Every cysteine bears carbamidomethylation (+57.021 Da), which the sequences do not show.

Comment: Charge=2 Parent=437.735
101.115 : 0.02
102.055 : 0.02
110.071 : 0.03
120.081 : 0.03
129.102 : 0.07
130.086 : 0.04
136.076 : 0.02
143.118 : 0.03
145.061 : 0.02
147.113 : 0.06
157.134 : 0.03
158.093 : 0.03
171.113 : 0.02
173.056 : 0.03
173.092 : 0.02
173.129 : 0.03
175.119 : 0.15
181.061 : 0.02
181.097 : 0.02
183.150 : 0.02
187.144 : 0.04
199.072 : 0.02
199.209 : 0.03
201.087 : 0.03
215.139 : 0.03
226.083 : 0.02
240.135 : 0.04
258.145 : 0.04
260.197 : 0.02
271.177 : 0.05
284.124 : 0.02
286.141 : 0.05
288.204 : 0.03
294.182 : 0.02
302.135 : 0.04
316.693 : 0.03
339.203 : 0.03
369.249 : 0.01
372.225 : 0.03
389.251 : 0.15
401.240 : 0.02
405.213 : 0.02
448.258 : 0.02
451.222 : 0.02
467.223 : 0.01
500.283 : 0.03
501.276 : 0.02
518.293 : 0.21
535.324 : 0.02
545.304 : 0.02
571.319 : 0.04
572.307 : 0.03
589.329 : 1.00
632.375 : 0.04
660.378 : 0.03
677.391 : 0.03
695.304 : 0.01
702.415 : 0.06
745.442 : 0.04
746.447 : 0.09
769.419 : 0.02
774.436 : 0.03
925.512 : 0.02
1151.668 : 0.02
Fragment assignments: y1+ at 175.12; y2+ at 288.20; y3+ at 389.25; y4+ at 518.29; y5+ at 589.33; y6+ at 702.42; b2+ at 173.06; b3+ at 286.14; y1-NH3+ at 158.09; y2-NH3+ at 271.18; y3-NH3+ at 372.23; y4-H2O+ at 500.28; y5-H2O+ at 571.32; y5-NH3+ at 572.31; a2+ at 145.06; a3+ at 258.15; internal-GI-CO at 143.12; internal-GI at 171.11; internal-AE-CO at 173.09; internal-TL-CO at 187.14; internal-AE at 201.09; internal-TL at 215.14; internal-AET-H2O at 284.12; internal-AET at 302.14; E immonium at 102.06
Suggested sequence: DGIAETLR
Confidence in the match: near certain, 99%
PTMs: none
Chemical formula: C36H63N11O14
Calculated mass: 873.4556 Da
Share of listed intensity explained: 68%
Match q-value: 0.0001
Precursor neutral mass: 873.455 Da
Order not fixed by the main ion series: D1-G2

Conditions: Sample details: organism: Cuerna striata; material: spermatostyles (pooled from several males); extract: SDS-PAGE gel slice, in-gel tryptic digest; fraction: gel slice 2. Digestion was done with trypsin. Instrument: Orbitrap Fusion Lumos.